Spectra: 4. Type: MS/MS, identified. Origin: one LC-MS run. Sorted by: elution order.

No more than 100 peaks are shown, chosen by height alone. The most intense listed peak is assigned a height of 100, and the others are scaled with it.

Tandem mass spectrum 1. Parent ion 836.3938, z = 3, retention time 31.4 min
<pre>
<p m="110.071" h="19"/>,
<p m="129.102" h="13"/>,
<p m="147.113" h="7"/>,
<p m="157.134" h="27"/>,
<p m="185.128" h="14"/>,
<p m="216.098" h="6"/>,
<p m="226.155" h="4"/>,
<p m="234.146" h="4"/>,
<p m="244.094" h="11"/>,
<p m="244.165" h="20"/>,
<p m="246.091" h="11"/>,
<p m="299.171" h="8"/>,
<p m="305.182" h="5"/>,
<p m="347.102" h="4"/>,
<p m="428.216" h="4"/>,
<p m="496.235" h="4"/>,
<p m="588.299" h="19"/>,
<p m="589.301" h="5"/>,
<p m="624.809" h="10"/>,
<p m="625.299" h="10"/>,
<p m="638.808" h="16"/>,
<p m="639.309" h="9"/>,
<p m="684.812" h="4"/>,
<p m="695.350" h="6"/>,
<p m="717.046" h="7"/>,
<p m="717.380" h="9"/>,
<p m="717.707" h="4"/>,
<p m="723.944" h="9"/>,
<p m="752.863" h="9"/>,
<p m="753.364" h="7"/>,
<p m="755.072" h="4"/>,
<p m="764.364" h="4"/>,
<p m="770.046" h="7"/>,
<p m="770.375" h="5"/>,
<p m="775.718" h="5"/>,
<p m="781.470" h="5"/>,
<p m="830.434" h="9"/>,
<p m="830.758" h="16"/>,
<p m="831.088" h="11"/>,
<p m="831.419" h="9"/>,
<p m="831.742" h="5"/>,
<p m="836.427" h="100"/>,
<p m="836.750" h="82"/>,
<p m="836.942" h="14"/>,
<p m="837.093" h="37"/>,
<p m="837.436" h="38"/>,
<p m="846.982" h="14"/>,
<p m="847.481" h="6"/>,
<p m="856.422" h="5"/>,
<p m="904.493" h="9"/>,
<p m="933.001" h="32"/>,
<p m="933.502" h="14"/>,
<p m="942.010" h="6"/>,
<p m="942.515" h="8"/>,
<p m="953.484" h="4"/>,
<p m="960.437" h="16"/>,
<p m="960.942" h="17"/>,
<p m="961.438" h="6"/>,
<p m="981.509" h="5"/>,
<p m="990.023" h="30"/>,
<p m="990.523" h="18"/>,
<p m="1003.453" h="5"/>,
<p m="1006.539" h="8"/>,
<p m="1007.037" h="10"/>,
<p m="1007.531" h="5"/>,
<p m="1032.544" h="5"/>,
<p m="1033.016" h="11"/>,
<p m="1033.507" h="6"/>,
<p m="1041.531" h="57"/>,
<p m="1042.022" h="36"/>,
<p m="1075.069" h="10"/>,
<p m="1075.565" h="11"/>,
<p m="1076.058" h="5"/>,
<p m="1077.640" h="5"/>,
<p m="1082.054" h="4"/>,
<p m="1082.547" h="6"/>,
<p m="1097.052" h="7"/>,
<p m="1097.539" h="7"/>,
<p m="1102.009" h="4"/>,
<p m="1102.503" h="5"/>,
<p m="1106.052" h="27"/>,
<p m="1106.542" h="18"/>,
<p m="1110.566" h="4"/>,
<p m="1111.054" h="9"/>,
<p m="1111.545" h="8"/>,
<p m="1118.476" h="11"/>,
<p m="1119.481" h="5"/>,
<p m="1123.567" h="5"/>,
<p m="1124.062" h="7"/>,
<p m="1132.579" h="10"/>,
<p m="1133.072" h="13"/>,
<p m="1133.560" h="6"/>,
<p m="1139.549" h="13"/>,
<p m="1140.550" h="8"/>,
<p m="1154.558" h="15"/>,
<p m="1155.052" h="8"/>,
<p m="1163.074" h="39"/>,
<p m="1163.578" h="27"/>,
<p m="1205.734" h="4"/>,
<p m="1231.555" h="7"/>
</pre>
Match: LDESRAPSPWHIDWNDPADASK
Chance of being right: 99%
Other candidates: none found
Share of listed intensity explained: 17%; Measured neutral mass: 2506.160 Da
Peak labels:
mz,ion
147.113,y1 +K
234.146,y2 +S
305.182,y3 +A
588.299,y6 +PAD
1003.453,y9 +WND
1118.476,y10 +D
1231.555,y11 +I
684.812,y12(2+) +H
856.422,b8
1139.549,b10 +PW
638.808,b11(2+) +H
695.350,b12(2+) +I
752.863,b13(2+) +D
960.437,b16(2+) +WND
129.102,y1-H2O
110.071,imm. H
589.301,y6 13C
639.309,b11(2+) 13C
753.364,b13(2+) 13C
960.942,b16(2+) 13C
961.438,b16(2+) 13C2
1119.481,y10 13C
1140.550,b10 13C
Another precursor seems to contribute: ALNECNGDMDAAVKYLREKGIAK (3+, m/z 837.09): b2 185.128, b3 299.171, b4 428.216, y9 1077.640, y10 1205.734

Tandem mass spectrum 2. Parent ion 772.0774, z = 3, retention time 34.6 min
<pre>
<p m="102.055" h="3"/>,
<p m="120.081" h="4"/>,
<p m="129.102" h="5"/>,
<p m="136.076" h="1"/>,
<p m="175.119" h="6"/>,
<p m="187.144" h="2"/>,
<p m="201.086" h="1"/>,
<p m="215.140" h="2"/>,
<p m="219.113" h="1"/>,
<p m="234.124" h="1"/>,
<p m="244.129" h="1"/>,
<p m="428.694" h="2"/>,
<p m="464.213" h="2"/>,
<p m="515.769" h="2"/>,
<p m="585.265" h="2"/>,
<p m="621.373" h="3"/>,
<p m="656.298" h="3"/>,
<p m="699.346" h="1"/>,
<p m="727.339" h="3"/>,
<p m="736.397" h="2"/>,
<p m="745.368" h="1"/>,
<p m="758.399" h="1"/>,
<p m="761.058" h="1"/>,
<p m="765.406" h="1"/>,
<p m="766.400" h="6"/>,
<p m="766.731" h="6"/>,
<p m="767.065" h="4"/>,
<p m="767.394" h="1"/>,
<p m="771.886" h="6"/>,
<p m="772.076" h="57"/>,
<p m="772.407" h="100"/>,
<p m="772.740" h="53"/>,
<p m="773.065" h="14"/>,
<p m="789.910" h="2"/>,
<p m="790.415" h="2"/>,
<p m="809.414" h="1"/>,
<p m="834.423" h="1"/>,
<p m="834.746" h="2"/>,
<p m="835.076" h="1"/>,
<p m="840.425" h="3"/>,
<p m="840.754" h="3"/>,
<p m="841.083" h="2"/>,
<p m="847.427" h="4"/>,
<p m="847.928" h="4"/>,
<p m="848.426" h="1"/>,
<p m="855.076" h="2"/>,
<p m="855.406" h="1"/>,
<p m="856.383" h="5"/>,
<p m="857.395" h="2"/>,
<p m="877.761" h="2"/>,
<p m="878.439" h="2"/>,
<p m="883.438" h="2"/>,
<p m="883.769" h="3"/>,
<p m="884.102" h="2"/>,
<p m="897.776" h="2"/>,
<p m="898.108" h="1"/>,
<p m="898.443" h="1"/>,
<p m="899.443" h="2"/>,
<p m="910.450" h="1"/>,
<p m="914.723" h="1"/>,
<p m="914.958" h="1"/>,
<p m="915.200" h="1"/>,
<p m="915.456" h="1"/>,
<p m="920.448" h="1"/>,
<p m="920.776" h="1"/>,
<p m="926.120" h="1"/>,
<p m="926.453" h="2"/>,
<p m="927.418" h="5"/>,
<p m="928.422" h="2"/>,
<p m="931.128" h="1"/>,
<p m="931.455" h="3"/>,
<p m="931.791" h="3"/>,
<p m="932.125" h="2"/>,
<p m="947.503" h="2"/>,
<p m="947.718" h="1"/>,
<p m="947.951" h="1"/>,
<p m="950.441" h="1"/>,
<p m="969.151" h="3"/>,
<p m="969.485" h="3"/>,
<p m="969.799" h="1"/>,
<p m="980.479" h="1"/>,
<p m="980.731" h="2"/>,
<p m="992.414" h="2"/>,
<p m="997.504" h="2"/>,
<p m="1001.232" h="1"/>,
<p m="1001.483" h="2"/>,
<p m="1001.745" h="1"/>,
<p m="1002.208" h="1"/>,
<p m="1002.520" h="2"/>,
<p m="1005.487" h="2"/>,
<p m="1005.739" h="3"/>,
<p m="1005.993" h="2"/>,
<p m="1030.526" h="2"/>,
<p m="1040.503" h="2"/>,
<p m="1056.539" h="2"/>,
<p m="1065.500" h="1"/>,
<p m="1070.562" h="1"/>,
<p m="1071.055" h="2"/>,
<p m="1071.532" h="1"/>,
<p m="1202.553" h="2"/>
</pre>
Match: KQFRPEFLNRFDDISVFR
Chance of being right: 90%
Other candidates: none found
Share of listed intensity explained: 62%; Measured neutral mass: 2313.210 Da
Peak labels:
mz,ion
175.119,y1 +R
621.373,y5
736.397,y6 +D
789.910,b12(2+)
847.427,b13(2+) +D
947.503,b15(2+) +IS
1070.562,b17(2+) +VF
980.479,y8-H2O
120.081,b2-H2O(2+)
766.400,prec-NH3(3+)
772.076,prec(3+)
102.055,imm. E
766.731,prec-NH3(3+) 13C
767.065,prec-NH3(3+) 13C2
767.394,prec-NH3(3+) 13C3
772.407,prec(3+) 13C
772.740,prec(3+) 13C2
790.415,b12(2+) 13C
847.928,b13(2+) 13C
848.426,b13(2+) 13C2
1071.055,b17(2+) 13C

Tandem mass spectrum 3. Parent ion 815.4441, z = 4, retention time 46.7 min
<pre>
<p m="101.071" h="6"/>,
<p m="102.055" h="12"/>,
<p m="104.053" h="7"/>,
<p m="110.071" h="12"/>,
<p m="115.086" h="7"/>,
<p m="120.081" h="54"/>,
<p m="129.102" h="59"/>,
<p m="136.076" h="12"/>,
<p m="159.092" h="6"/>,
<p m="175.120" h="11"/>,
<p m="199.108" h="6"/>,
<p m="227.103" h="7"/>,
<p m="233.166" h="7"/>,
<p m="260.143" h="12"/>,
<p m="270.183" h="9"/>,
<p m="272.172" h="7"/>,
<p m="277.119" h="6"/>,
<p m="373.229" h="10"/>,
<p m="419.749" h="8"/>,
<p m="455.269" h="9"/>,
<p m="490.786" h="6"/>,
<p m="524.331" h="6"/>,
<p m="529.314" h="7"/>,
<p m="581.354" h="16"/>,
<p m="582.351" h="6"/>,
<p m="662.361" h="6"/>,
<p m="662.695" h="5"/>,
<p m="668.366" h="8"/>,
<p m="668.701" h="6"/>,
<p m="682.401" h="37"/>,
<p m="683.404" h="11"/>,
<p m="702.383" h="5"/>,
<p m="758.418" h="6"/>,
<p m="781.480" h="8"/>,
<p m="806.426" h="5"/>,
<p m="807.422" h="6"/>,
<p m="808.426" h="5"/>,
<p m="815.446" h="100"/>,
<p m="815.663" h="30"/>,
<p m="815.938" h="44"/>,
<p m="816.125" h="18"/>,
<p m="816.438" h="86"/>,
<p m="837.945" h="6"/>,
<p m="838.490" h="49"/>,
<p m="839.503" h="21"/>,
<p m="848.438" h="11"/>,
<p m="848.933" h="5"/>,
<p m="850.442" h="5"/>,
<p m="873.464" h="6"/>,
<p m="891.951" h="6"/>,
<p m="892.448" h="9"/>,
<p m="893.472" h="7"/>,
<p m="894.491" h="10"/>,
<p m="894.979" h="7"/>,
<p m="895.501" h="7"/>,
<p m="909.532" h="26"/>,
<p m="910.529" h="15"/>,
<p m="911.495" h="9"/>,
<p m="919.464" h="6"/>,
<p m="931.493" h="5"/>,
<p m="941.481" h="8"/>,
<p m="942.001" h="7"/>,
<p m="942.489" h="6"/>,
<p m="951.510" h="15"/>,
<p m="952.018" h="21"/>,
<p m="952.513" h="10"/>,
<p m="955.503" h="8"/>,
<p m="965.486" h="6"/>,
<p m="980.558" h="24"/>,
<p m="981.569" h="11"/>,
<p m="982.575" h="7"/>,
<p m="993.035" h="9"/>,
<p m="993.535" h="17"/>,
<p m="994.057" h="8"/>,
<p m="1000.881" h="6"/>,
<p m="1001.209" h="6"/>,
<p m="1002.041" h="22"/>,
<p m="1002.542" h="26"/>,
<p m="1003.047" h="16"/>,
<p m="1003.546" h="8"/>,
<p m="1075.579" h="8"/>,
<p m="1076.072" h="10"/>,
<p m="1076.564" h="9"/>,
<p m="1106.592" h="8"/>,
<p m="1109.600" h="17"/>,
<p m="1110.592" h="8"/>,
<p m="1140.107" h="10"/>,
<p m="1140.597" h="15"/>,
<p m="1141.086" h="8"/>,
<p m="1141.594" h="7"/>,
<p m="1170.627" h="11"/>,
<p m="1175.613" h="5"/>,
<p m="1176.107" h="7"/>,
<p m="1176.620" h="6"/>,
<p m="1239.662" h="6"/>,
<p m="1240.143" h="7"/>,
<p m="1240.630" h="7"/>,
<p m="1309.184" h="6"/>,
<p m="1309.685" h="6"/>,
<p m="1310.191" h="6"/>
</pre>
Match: MKLGVIDYGAGNLRSVLNTFEAAGVTGHLVR
Chance of being right: 99%
Other candidates: none found
Share of listed intensity explained: 58%; Measured neutral mass: 3257.747 Da
Peak labels:
mz,ion
175.120,y1 +R
524.331,y4 +HLV
581.354,y5 +G
682.401,y6 +T
781.480,y7 +V
838.490,y8 +G
419.749,y8(2+)
909.532,y9 +A
455.269,y9(2+)
980.558,y10 +A
490.786,y10(2+)
1109.600,y11 +E
1309.184,y25(2+)
260.143,b2 +MK
373.229,b3 +L
529.314,b5 +GV
837.945,b16(2+)
894.491,b17(2+) +L
951.510,b18(2+) +N
1002.041,b19(2+) +T
668.366,b19(3+)
1075.579,b20(2+) +F
1140.107,b21(2+) +E
1175.613,b22(2+) +A
1239.662,b24(2+) +AG
893.472,b26(3+) +VT
993.035,b19-H2O(2+)
993.535,b19-NH3(2+)
815.446,prec(4+)
270.183,internal-LGV
277.119,internal-FE
102.055,imm. E
104.053,imm. M
110.071,imm. H
120.081,imm. F
136.076,imm. Y
668.701,b19(3+) 13C
683.404,y6 13C
910.529,y9 13C
952.018,b18(2+) 13C
952.513,b18(2+) 13C2
981.569,y10 13C
982.575,y10 13C2
1002.542,b19(2+) 13C
1003.047,b19(2+) 13C2
1003.546,b19(2+) 13C3
1076.072,b20(2+) 13C
1076.564,b20(2+) 13C2
1176.107,b22(2+) 13C
1309.685,y25(2+) 13C
1310.191,y25(2+) 13C2

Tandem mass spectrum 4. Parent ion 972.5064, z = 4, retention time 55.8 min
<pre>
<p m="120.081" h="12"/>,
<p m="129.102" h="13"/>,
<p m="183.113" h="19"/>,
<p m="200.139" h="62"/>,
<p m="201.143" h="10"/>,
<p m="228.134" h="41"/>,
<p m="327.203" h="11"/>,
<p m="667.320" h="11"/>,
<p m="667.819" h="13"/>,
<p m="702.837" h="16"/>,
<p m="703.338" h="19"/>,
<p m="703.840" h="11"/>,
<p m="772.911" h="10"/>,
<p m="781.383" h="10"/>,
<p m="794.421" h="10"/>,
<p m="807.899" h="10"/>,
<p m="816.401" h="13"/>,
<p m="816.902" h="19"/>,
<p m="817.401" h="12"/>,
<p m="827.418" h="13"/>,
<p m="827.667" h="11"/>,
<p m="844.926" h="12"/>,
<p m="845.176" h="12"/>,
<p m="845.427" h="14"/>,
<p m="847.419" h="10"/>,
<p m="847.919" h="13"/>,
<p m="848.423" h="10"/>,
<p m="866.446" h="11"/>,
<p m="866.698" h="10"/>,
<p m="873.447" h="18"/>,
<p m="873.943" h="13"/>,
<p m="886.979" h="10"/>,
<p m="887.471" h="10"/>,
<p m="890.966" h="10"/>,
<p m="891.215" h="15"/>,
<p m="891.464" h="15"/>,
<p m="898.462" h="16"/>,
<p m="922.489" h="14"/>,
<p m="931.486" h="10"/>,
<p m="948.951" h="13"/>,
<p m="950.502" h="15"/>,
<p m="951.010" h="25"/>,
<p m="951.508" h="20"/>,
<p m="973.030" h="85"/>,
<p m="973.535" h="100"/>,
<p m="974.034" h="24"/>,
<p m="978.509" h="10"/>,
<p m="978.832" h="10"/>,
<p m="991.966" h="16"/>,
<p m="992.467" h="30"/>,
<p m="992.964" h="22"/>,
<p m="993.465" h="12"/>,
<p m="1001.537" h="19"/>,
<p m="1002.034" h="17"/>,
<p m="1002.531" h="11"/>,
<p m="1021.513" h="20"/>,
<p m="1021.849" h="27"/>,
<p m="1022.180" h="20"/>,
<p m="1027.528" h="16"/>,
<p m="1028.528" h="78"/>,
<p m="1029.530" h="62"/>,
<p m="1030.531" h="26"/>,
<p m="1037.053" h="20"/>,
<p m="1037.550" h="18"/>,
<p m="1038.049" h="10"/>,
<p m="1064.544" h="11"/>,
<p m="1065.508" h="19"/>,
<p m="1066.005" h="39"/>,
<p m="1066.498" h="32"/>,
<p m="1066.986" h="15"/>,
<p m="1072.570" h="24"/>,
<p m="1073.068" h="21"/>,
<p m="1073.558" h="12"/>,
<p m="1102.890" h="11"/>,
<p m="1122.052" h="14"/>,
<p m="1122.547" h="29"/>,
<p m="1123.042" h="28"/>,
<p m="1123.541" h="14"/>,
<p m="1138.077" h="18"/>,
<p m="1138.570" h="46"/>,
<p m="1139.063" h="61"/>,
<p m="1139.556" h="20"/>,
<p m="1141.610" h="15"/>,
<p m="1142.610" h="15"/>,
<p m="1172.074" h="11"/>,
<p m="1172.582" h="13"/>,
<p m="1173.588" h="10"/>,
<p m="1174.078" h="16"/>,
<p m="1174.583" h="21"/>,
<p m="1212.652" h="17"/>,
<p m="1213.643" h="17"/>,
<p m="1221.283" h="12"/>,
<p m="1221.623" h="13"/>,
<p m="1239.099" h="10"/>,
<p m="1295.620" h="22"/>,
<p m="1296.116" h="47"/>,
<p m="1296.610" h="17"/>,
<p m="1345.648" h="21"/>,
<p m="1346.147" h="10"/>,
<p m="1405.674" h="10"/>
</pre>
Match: QVPGSGLKFTDSDVEAIAATGAEVAFLALPHGVAASYAR
Chance of being right: 90%
Other candidates: none found
Share of listed intensity explained: 24%; Measured neutral mass: 3885.996 Da
Peak labels:
mz,ion
794.421,y8
931.486,y9 +H
1028.528,y10 +P
1141.610,y11 +L
1212.652,y12 +A
950.502,y19(2+)
891.464,y36(4+)
228.134,b2 +QV
816.401,b16(2+)
200.139,a2
327.203,internal-AIAA
120.081,imm. F
201.143,a2 13C
816.902,b16(2+) 13C
817.401,b16(2+) 13C2
951.010,y19(2+) 13C
951.508,y19(2+) 13C2
1029.530,y10 13C
1030.531,y10 13C2
1142.610,y11 13C

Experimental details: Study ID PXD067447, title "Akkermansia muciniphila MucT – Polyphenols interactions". Organism(s): Akkermansia muciniphila ATCC BAA-835. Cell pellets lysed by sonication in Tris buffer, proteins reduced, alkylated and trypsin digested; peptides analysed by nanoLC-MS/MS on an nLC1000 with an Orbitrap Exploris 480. Sample conditions: strain: MucT (ATCC BAA-835); material: cells; medium: basal medium; treatment: vehicle control; time: 12 h. Enzyme: trypsin. Note that the data were acquired on Orbitrap Exploris 480 with HCD fragmentation.